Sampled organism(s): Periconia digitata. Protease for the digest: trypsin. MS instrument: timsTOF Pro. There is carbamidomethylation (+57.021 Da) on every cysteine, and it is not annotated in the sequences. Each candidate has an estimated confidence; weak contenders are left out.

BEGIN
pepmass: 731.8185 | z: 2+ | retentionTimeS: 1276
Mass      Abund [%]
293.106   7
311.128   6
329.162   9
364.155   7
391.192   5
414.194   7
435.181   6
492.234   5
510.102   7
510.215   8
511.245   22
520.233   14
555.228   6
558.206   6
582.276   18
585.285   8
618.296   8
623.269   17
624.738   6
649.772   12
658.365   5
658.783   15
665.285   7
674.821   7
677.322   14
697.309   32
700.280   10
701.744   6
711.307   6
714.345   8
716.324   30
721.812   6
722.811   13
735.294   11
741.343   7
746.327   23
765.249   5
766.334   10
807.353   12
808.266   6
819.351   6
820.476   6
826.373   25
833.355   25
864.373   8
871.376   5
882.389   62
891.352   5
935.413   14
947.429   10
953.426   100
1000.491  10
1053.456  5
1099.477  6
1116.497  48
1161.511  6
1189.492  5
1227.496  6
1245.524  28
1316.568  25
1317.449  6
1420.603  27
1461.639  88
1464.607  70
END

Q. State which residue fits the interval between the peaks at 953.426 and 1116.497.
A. The spacing of 163.071 matches tyrosine (Y), whose residue mass is 163.063.

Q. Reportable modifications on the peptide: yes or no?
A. None.

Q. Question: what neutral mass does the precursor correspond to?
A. The calculation (m/z − 1.00728) × 2 returns 1461.622 Da.

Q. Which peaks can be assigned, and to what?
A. 953.426 = b10, 882.389 = b9, 1116.497 = b11, 697.309 = b7, 1245.524 = b12, 1316.568 = b13, 511.245 = b5, 935.413 = b10-H2O, 722.811 = prec-H2O++, 807.353 = b8-H2O, 766.334 = y7, 510.215 = y4, 864.373 = b9-H2O, 414.194 = int. QVAD, 435.181 = int. AYEA, 1161.511 = y11-H2O

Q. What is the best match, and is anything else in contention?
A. DPAQVADQGAYEAQ
Assignment confidence: 98%
Lower-ranked matches: none in contention